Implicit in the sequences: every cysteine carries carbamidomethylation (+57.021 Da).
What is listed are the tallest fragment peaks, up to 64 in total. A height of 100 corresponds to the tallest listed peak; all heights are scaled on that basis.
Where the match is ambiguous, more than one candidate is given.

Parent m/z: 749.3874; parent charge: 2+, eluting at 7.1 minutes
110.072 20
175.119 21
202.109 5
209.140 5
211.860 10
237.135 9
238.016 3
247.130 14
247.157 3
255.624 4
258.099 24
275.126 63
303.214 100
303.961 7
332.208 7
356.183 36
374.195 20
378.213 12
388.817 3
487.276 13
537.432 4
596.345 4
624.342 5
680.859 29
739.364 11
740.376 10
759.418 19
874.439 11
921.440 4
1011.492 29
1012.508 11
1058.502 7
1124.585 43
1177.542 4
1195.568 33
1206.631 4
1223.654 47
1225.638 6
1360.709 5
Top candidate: HHVLHDQNVDKR
ID confidence: 99%
Alternatives: none close
Molecular formula: C63H100N24O19 | Error: +0.4 ppm | Bonds covered: 8 of 11 | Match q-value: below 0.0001 | Protein: 2-oxoglutarate dehydrogenase complex component E1 (Ogdh, Q60597) | Position in protein: 687-698 | Organism: Mus musculus | Observed mass: 1496.760 Da | Residues the ladder does not order: Q7-D10
Annotated peaks:
110.07 → imm. H
175.12 → y1
209.14 → internal HV-28
237.14 → internal HV
247.13 → a2
275.13 → b2
303.21 → y2
356.18 → b3-18
374.20 → b3
487.28 → b4
596.35 → a5
624.34 → b5
680.86 → y11^2+
739.36 → b6
740.38 → precursor-18^2+
759.42 → y6
874.44 → y7
1011.49 → y8
1124.59 → y9
1177.54 → b10-18
1195.57 → b10
1206.63 → y10-17
1223.65 → y10
1360.71 → y11

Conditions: The sample was sourced from Mus musculus. Digestion: trypsin. Mass spectrometer Q Exactive HF, fragmentation HCD.